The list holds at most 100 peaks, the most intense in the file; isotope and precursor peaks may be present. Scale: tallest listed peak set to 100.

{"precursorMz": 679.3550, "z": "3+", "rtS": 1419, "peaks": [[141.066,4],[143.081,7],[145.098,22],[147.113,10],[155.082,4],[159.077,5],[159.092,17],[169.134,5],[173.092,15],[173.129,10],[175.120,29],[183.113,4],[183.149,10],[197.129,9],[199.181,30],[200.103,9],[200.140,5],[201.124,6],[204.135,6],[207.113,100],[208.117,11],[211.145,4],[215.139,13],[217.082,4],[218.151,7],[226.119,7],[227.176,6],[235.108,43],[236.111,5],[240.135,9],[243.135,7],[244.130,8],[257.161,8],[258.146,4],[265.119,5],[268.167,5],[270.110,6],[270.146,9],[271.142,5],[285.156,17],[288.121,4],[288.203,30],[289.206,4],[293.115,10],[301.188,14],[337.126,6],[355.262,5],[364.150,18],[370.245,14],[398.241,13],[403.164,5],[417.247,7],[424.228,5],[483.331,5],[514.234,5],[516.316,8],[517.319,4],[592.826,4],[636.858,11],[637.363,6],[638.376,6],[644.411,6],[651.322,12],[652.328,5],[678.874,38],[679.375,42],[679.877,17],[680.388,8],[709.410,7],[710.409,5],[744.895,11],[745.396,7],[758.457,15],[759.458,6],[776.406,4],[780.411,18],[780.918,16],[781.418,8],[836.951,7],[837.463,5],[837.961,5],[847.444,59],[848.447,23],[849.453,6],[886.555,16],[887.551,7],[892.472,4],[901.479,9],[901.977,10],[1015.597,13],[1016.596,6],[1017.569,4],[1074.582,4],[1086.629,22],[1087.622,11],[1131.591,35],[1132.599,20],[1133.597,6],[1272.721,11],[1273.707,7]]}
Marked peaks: 175.120: y(1) +R; 288.203: y(2) +L; 417.247: y(3) +E; 516.316: y(4) +V; 644.411: y(5) +K; 758.457: y(6) +N; 886.555: y(7) +K; 1015.597: y(8) +E; 1086.629: y(9) +A; 1272.721: y(10) +W; 636.858: y(10) 2+; 744.895: y(12) 2+ +SE; 780.411: y(13) 2+ +A; 836.951: y(14) 2+ +I; 901.479: y(15) 2+ +E; 235.108: b(2) +AY; 364.150: b(3) +E; 892.472: y(15)-H2O 2+; 207.113: a(2); 270.110: internal ASE-H2O; 288.121: internal ASE; 403.164: internal SEW; 159.092: W immonium; 208.117: a(2) isotope; 236.111: b(2) isotope; 289.206: y(2) isotope; 517.319: y(4) isotope; 637.363: y(10) 2+ isotope; 745.396: y(12) 2+ isotope; 759.458: y(6) isotope; 780.918: y(13) 2+ isotope; 781.418: y(13) 2+ 2nd isotope; 887.551: y(7) isotope; 901.977: y(15) 2+ isotope; 1016.596: y(8) isotope
ID: AYEIASEWAEKNKVELR (prob. 99%)
Modifications: none
Molecular formula: C91H142N24O29
Theoretical neutral mass: 2035.0375 Da
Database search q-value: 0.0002
From protein: Pyruvate:ferredoxin oxidoreductase gamma subunit (porC, A0A0K2G9G6)
Neutral mass: 2035.043 Da

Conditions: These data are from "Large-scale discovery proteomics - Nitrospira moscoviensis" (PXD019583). Material from Nitrospira moscoviensis was analysed. Recorded for this sample: strain: M-1; genome: NZ_CP011801.1; material: cells; medium: NOB mineral salts medium with nitrite; setting: membrane bioreactor, steady state; extract: membrane protein fraction (DDM solubilised). Protease: trypsin. The instrument used was Q Exactive.